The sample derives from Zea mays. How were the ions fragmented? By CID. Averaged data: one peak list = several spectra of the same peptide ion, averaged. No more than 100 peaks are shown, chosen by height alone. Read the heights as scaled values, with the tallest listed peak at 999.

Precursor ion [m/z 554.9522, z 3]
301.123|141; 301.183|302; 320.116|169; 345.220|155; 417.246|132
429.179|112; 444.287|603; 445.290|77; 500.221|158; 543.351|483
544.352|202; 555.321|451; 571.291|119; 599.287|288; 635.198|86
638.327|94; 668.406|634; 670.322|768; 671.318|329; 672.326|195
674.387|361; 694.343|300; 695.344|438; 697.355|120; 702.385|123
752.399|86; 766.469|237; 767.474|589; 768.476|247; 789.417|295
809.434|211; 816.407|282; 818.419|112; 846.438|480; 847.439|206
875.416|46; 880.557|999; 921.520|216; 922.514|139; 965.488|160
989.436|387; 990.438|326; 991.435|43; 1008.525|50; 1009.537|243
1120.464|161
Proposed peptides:
1. YHQAVAFGDMVVAVR: 99%
PTMs: none
Theoretical neutral mass: 1661.8348 Da
Intensity explained: 49%
Order not fixed by the main ion series: Y1-H2, A13-R15
Interpreted peaks: 670.322 is b6+; 444.287 is y4+; 543.351 is y5+; 846.438 is y8+; 989.436 is b9+; 674.387 is y6+; 671.318 is b6+ iso1; 990.438 is b9+ iso1; 789.417 is y7+; 599.287 is b5+; 847.439 is y8+ iso1; 544.352 is y5+ iso1; 672.326 is b6+ iso2; 320.116 is internal FGD; 1120.464 is b10+; 500.221 is b4+; 345.220 is y3+; 301.123 is b2+; 571.291 is a5+; 429.179 is b3+; 445.290 is y4+ iso1; 991.435 is b9+ iso2